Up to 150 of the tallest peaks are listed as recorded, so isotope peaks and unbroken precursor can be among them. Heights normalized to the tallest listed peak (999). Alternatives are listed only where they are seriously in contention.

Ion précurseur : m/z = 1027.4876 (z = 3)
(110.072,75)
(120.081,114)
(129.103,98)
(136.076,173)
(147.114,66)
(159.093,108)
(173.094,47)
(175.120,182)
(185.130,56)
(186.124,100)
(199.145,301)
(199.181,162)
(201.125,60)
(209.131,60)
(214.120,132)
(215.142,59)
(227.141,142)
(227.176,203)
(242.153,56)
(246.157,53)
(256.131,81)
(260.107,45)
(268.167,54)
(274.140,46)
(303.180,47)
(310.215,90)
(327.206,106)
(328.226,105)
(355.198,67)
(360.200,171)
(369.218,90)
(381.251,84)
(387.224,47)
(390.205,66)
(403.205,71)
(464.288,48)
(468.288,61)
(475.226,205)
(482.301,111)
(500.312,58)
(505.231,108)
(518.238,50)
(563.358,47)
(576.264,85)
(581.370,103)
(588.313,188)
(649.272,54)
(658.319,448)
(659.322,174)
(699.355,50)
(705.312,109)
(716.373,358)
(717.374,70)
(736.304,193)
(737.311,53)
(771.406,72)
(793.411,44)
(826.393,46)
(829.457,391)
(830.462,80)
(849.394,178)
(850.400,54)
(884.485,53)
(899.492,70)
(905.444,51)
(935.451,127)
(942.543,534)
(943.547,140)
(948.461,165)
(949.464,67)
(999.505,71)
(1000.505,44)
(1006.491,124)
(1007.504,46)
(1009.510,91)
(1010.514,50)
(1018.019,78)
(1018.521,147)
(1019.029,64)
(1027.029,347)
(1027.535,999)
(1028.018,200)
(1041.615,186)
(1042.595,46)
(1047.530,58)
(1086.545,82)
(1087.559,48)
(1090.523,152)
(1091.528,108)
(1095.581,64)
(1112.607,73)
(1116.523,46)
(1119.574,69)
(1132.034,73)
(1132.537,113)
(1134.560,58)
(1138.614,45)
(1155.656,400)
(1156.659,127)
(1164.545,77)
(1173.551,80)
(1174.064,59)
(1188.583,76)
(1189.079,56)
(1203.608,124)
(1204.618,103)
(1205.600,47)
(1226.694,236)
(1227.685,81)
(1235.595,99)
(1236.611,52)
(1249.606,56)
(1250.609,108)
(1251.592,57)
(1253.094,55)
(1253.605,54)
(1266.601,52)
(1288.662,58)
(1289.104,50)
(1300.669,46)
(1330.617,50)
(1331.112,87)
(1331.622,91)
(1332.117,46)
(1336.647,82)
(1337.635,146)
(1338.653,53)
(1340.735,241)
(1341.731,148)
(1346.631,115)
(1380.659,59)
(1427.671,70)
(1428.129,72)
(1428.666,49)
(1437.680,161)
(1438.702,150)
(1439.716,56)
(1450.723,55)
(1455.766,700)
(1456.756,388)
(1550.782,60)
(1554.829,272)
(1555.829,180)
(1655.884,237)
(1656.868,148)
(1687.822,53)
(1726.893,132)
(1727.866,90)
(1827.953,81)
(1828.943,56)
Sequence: (+42.01)-ALYDAELSQMQTHISDTSVVLSMDNNR, probability 85%
Calculated monoisotopic mass: 3079.4227 Da
Cleavages seen: 21 of 26
Precursor neutral mass: 3079.441 Da
Stretches of unproven order: A1-L2, Q9-M10, Q11-T12, S15-D16
Assignments: 110.072 H immonium, 136.076 Y immonium, 175.120 y1, 199.145 a2, 209.131 b2-H2O, 227.141 b2, 387.224 int TSVV, 390.205 b3, 403.205 y3, 505.231 b4, 518.238 y4, 576.264 b5, 649.272 y5, 705.312 b6, 736.304 y6, 737.311 y6 M+1, 849.394 y7, 850.400 y7 M+1, 905.444 b8, 948.461 y8, 949.464 y8 M+1, 1047.530 y9, 1116.523 b20 2+, 1132.034 y20 2+, 1132.537 y20 2+ M+1, 1134.560 y10, 1164.545 b10, 1188.583 y21 2+, 1189.079 y21 2+ M+1, 1235.595 y11, 1253.094 y22 2+, 1253.605 y22 2+ M+1, 1330.617 b24-H2O 2+, 1331.112 b24-H2O 2+ M+1, 1331.622 b24-H2O 2+ M+2, 1332.117 b24-H2O 2+ M+3, 1337.635 y24-NH3 2+, 1427.671 y25 2+, 1437.680 y13, 1550.782 y14, 1687.822 y15

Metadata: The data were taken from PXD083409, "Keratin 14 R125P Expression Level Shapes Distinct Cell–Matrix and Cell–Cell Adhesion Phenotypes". Sample organism: Homo sapiens. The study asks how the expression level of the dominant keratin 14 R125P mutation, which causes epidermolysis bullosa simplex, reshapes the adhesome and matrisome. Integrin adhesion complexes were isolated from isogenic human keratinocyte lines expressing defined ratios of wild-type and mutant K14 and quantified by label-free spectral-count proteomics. Sample details: material: integrin adhesion complexes from keratinocytes; time: 72 h culture; extract: DTBP-crosslinked integrin adhesion complex isolation, in-gel trypsin digestion. Proteins were proteolysed with trypsin. Mass spectrometer used: Q Exactive HF.